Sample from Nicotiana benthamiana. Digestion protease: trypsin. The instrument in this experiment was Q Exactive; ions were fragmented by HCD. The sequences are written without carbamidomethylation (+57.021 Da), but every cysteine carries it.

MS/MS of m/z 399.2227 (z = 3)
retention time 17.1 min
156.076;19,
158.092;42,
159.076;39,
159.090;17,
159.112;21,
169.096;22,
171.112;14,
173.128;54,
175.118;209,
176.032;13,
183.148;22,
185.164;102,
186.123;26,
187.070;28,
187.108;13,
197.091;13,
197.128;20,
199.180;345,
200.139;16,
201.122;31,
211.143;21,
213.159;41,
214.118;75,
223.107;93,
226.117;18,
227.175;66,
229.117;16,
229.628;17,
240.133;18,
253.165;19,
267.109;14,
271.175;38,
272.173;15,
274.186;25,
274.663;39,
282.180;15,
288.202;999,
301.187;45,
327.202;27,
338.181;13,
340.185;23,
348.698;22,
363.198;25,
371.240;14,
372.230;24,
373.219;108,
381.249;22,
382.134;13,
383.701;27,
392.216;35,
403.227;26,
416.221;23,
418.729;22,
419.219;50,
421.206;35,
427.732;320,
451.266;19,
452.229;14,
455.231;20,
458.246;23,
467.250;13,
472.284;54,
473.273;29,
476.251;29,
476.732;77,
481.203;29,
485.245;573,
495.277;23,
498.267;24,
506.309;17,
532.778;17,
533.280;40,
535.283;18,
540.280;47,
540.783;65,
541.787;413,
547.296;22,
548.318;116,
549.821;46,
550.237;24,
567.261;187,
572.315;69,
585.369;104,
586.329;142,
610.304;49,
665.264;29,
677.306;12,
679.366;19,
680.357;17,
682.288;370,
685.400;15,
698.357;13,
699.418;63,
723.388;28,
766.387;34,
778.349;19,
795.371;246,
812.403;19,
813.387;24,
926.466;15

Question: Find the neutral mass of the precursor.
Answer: Mass (neutral) 1194.646 Da, computed as (m/z − 1.00728) × 3.

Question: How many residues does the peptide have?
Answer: The peptide is 10 residues long.

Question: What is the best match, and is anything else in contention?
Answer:
1. LLDASHRDLR, 0.99

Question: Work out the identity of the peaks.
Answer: 158.092 = y1-NH3, 159.076 = internal AS, 175.118 = y1, 187.070 = internal DA, 199.180 = a2, 201.122 = internal LD-CO, 227.175 = b2, 229.117 = internal LD, 271.175 = y2-NH3, 288.202 = y2, 340.185 = y5-NH3²⁺, 348.698 = y5²⁺, 383.701 = y6-NH3²⁺, 392.216 = y6²⁺, 403.227 = y3, 418.729 = y7-H2O²⁺, 419.219 = y7-NH3²⁺, 427.732 = y7²⁺, 476.732 = y8-NH3²⁺, 485.245 = y8²⁺, 532.778 = y9-H2O²⁺, 541.787 = y9²⁺, 679.366 = y5-NH3, 766.387 = y6-NH3